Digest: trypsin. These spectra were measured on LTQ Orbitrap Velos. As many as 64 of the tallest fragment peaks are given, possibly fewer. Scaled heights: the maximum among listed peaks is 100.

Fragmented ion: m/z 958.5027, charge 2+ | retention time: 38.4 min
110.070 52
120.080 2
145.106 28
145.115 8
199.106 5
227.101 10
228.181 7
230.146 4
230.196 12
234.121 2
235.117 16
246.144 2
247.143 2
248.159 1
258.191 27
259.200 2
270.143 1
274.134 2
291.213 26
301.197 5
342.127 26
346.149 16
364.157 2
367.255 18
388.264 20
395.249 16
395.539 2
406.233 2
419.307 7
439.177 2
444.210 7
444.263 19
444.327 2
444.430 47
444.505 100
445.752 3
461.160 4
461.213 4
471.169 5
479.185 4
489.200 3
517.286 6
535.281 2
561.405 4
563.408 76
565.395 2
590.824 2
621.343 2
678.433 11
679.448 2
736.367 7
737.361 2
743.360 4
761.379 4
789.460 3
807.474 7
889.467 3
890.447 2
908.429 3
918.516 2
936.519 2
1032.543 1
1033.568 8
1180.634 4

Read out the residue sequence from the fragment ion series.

In neutral form, the 2+ precursor at m/z 958.5027 has a mass of 1914.991 Da.

The y ladder begins at 19.018 (water plus a proton) and is read from the C-terminus:
y1 291.213: +272.195 = K(+144.10)
y2 563.408: +272.195 = K(+144.10)
y3 678.433: +115.025 = D
y4 807.474: +129.041 = E
y5 936.519: +129.045 = E
y6 1033.568: +97.049 = P
y7 1180.634: +147.066 = F
From the last y ion to the intact peptide (MH+): 735.36 = a gap of unknown composition

b ladder, read from the N-terminal end, beginning with a proton (1.007):
b1 258.191: +257.184 = L/I with the terminal +144.10
b2 395.249: +137.058 = H
b4 621.343: +226.094 = possibly E + P
b5 736.367: +115.024 = D

Result: (itraq4)-LH{226.094}DFPEEDK(itraq4)K(itraq4), incomplete where a mass is shown. Leu and Ile weigh the same, so both are written L.

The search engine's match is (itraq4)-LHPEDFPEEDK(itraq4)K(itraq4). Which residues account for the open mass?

PE accounts for the 226.094 gap (calc. 226.095).
Calculated mass 1915.005 Da; observed 1914.991 Da.

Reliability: 99%
Ion assignments:
- y2, 563.41
- imm(H), 110.07
- intact tag, 145.11
- b1, 258.19
- y1, 291.21
- int(PED), 342.13
- a2, 367.26
- int(HP), 235.12
- b2, 395.25
- int(HPE-H2O), 346.15
- a1, 230.20
- y3, 678.43
- int(PE), 227.10
- y6, 1033.57
- y4, 807.47
- b5, 736.37
- y6++, 517.29
- int(PE-CO), 199.11
- int(PEED), 471.17
- int(HPED), 479.19
- y10++, 761.38
- y7, 1180.63
- int(PEEDK(itraq4)), 743.36
- int(PEDF), 489.20
- y4-H2O, 789.46
- b4, 621.34
- y7++, 590.82
- imm(F), 120.08
- b5 M+1, 737.36
- int(HPE), 364.16
- y5, 936.52
- y3 M+1, 679.45